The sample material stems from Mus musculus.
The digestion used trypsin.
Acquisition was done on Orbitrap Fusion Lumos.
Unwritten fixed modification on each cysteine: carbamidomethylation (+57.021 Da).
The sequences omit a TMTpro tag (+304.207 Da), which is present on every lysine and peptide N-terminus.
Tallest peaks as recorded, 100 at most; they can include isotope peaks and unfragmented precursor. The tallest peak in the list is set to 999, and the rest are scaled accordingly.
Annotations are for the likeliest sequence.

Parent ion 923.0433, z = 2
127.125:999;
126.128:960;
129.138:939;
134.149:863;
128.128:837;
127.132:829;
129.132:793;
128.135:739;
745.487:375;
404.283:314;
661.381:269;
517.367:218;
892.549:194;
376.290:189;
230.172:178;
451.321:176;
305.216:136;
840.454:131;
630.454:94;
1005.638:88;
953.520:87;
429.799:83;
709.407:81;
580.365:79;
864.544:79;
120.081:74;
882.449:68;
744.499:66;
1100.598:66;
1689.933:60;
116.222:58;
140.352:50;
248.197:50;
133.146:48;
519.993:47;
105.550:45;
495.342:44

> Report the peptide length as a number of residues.
A total of 10 residues.

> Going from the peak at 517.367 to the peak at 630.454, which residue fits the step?
A difference of 113.087 is observed; it matches leucine or isoleucine (L/I), residue mass 113.084.

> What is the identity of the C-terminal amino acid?
The residue is lysine (K).

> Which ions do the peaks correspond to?
451.32 → y1
580.37 → y2
709.41 → y3
840.45 → y4
953.52 → y5
1100.60 → y6
404.28 → b1
517.37 → b2
630.45 → b3
745.49 → b4
892.55 → b5
1005.64 → b6
376.29 → a1
120.08 → immonium F
305.22 → cleaved tag
126.13 → tag reporter
127.13 → tag reporter
127.13 → tag reporter
128.13 → tag reporter
128.14 → tag reporter
129.13 → tag reporter
129.14 → tag reporter
133.15 → tag reporter
134.15 → tag reporter

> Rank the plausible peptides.
VLLDFLMEEK
P(correct): 99%

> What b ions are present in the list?
b1, b2, b3, b4, b5 and b6.